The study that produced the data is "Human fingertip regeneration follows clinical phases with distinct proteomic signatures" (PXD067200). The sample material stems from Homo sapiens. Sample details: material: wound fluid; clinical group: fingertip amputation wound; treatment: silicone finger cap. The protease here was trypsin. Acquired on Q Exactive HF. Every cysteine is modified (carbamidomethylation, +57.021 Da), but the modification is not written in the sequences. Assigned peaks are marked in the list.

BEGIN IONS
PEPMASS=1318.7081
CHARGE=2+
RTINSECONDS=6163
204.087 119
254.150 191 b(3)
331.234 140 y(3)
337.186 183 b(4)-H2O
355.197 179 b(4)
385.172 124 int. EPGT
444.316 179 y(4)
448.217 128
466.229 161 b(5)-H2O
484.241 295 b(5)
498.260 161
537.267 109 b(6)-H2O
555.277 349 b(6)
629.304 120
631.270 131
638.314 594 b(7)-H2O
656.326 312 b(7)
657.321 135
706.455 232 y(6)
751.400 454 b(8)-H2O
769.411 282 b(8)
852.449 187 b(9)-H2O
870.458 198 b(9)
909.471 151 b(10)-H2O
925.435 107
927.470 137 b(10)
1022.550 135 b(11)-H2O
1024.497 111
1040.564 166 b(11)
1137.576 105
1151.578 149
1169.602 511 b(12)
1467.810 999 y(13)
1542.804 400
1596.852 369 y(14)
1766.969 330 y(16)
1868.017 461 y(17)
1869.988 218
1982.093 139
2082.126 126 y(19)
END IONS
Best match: PGVTEATITGLEPGTEYTIYVIALK, 99%
Formula: C121H194N26O39 | Mass error: +0.8 ppm | Explained intensity: 79% | Cleavages seen: 13 of 24 | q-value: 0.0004